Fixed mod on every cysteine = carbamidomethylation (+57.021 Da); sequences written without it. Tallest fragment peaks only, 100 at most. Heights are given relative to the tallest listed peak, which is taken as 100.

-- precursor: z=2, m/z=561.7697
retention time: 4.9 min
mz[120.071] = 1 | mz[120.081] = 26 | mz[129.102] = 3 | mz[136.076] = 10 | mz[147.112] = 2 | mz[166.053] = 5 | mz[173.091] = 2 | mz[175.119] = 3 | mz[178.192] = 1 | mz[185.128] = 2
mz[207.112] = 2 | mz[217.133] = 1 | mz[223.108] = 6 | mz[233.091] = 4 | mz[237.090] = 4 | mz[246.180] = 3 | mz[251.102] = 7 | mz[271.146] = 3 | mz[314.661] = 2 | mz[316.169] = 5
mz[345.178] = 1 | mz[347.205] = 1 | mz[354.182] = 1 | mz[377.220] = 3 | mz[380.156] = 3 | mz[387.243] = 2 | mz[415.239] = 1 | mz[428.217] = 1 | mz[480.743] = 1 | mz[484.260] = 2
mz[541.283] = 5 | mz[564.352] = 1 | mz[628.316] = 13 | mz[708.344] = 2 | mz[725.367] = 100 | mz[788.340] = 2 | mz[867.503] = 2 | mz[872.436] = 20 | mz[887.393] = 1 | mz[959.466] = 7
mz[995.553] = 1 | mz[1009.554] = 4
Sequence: YSFPSGHATR - very strong, 99%
Chemical formula: C50H71N15O15
Share of listed intensity explained: 81%
Measured neutral mass: 1121.525 Da
Assignments: 120.081: immonium F | 136.076: immonium Y | 173.091: int AT | 175.119: y1 | 223.108: a2 | 233.091: b2-H2O | 251.102: b2 | 271.146: y5^2 | 314.661: y6^2 | 347.205: y3 | 354.182: y7-H2O^2 | 380.156: b3-H2O | 484.260: y4 | 541.283: y5 | 628.316: y6 | 708.344: y7-NH3 | 725.367: y7 | 872.436: y8 | 959.466: y9

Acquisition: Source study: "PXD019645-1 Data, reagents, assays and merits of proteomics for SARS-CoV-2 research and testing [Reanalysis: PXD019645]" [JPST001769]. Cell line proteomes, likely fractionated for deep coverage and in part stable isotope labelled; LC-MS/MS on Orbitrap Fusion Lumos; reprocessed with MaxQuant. Digestion: trypsin. Tandem mass spectra were obtained on Orbitrap Fusion Lumos.